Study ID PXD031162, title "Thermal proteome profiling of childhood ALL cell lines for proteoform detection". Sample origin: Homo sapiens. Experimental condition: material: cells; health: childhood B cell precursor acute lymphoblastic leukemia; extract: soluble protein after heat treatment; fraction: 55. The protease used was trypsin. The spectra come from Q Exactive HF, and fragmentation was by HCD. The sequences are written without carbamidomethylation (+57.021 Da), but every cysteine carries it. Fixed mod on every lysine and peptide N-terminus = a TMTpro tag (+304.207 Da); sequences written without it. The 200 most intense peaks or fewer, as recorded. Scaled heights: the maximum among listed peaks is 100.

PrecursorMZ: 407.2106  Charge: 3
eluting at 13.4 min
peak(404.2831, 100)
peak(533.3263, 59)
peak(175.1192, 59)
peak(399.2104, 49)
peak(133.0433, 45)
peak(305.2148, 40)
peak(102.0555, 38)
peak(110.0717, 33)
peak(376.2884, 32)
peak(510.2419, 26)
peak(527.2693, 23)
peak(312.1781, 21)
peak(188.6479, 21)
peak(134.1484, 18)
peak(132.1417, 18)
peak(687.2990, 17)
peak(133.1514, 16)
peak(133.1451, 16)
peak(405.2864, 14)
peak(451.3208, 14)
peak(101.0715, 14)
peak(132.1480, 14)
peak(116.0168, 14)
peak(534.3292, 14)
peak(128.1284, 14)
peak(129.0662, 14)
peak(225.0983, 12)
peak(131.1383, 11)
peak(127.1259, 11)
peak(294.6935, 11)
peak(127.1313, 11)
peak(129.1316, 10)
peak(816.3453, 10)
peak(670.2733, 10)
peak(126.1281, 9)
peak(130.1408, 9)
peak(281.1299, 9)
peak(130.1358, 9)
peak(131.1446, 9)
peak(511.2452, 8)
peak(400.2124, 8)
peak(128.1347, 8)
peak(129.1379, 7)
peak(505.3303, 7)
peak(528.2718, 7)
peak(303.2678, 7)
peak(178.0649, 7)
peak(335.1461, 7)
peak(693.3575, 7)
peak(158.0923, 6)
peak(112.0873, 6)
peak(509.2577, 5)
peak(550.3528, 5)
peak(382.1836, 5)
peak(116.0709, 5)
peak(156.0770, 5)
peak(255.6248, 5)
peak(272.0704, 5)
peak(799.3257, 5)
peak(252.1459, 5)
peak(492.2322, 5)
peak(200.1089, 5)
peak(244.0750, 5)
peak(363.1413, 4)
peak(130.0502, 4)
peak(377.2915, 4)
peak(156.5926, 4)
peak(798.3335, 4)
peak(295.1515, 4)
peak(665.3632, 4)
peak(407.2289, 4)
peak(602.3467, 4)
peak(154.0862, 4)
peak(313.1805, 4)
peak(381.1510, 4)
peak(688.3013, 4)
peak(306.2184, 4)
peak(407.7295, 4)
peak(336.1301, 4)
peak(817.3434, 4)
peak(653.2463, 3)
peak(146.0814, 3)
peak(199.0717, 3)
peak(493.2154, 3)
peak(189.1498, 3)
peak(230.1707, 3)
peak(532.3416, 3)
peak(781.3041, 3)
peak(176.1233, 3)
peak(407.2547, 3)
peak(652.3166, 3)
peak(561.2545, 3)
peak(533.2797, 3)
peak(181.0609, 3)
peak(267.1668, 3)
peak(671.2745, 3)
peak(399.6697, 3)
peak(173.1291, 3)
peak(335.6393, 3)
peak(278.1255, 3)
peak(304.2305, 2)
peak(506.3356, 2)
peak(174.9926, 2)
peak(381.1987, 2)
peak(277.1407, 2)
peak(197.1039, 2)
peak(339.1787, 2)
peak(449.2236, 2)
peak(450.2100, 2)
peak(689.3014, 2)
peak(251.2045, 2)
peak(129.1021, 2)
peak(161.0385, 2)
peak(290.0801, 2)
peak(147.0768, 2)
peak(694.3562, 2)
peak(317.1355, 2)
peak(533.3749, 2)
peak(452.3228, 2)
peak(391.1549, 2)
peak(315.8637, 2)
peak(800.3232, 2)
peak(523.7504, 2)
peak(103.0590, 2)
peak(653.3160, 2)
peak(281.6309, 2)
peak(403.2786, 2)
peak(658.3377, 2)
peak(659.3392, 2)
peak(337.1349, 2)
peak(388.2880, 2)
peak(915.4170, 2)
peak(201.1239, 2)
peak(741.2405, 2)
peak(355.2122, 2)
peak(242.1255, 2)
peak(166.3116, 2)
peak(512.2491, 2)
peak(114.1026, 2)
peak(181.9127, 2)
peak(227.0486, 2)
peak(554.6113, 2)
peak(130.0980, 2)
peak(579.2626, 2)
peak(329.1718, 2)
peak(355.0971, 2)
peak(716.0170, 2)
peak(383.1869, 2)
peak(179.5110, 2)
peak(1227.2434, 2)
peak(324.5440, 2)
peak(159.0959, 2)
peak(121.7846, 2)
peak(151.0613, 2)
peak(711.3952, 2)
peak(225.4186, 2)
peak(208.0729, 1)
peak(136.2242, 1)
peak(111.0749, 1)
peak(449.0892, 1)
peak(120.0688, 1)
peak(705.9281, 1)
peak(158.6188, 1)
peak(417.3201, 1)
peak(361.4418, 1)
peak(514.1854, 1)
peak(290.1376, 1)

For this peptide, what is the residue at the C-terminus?
Arginine [R].

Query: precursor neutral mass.
A neutral mass of 1218.610 Da follows from (m/z − 1.00728) × 3.

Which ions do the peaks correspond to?
- 404.2831: b1
- 533.3263: b2
- 175.1192: y1
- 399.2104: y3
- 133.0433: imm. C(cam)
- 305.2148: whole tag
- 102.0555: imm. E
- 110.0717: imm. H
- 376.2884: a1
- 510.2419: y4-NH3
- 527.2693: y4
- 312.1781: y2
- 134.1484: reporter
- 132.1417: reporter
- 687.2990: y5
- 133.1514: reporter
- 133.1451: reporter
- 405.2864: b1 M+1
- 101.0715: imm. Q
- 132.1480: reporter
- 534.3292: b2 M+1
- 128.1284: reporter
- 225.0983: internal-SH
- 131.1383: reporter
- 127.1259: reporter
- 127.1313: reporter
- 129.1316: reporter
- 816.3453: y6
- 670.2733: y5-NH3
- 126.1281: reporter
- 130.1408: reporter
- 130.1358: reporter
- 131.1446: reporter
- 511.2452: y4-NH3 M+1
- 400.2124: y3 M+1
- 128.1347: reporter
- 129.1379: reporter
- 505.3303: a2
- 528.2718: y4 M+1
- 335.1461: y5-H2O++
- 693.3575: b3
- 158.0923: y1-NH3
- 112.0873: imm. R-NH3
- 509.2577: y4-H2O
- 382.1836: y3-NH3
- 255.6248: y4-NH3++
- 272.0704: internal-EC-H2O
- 200.1089: y3++
- 377.2915: a1 M+1
- 156.5926: y2++
- 798.3335: y6-H2O
- 295.1515: y2-NH3
- 665.3632: a3
- 313.1805: y2 M+1
- 688.3013: y5 M+1
- 306.2184: whole tag M+1
- 817.3434: y6 M+1
- 176.1233: y1 M+1
- 671.2745: y5-NH3 M+1
- 399.6697: y6-H2O++
- 335.6393: y5-NH3++
- 506.3356: a2 M+1
- 381.1987: y3-H2O
- 197.1039: internal-SH-CO
- 689.3014: y5 M+2
- 290.0801: internal-EC
- 694.3562: b3 M+1
- 103.0590: imm. E M+1
- 512.2491: y4-NH3 M+2
- 383.1869: y3-NH3 M+1
- 159.0959: y1-NH3 M+1
- 111.0749: imm. H M+1

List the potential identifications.
VECQSHR
Probability correct: 0.99

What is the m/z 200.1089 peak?
It is y3++ at m/z 200.1089: the last 3 residues (SHR), charge 2+.

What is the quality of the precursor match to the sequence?
That is an error of 0.0 ppm, since the calculated m/z is 407.2106.